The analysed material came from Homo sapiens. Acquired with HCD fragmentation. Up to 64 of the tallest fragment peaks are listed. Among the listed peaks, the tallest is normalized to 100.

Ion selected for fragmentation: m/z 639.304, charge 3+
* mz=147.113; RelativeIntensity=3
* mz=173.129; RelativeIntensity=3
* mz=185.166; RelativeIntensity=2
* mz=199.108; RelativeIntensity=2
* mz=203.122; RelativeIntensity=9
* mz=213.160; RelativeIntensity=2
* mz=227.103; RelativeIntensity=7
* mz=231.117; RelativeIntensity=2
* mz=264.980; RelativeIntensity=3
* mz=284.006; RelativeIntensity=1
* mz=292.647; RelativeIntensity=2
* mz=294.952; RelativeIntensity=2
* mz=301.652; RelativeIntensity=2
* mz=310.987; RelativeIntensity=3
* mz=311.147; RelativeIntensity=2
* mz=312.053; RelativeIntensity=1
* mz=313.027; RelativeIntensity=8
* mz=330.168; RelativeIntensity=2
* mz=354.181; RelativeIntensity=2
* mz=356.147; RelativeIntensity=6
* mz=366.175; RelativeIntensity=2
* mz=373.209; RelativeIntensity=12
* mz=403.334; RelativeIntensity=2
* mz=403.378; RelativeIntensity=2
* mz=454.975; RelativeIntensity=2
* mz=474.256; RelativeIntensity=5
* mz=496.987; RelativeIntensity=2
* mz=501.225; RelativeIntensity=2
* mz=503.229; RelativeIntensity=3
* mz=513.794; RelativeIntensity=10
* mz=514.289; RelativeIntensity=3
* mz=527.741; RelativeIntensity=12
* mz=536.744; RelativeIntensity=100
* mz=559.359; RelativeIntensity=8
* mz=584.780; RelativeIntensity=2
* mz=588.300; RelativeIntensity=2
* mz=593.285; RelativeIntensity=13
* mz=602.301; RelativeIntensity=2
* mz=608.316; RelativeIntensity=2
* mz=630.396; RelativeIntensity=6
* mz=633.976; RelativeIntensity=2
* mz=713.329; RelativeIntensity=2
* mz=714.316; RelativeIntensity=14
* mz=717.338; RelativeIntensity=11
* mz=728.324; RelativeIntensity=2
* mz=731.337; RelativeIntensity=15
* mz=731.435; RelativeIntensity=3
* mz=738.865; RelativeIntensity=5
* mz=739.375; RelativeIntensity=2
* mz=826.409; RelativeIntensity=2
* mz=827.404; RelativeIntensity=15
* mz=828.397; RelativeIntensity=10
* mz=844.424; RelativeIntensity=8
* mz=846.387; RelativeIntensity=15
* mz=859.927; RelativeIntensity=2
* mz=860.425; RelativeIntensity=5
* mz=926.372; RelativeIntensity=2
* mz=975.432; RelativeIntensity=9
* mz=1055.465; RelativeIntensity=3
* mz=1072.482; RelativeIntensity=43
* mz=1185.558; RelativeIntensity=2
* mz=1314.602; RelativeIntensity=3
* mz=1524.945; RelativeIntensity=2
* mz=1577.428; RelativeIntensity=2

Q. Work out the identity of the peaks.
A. {"y1": 147.11, "y3": 373.21, "y4": 474.26, "y5": 588.30, "y6": 717.34, "y7": 846.39, "y8": 975.43, "y9": 1072.48, "y9++": 536.74, "y10": 1185.56, "y10++": 593.29, "y11": 1314.60, "b2": 231.12, "b5": 503.23, "b6": 602.30, "b7": 731.34, "b8": 844.42, "y9-H2O++": 527.74, "b7-H2O": 713.33, "b7-NH3": 714.32, "b8-H2O": 826.41, "b8-NH3": 827.40, "a2": 203.12, "int TP": 199.11, "int PE": 227.10, "int TVE": 330.17, "int PEE": 356.15}

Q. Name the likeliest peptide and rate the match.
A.
#1 MVGNTVELPEEENTPEK [99%]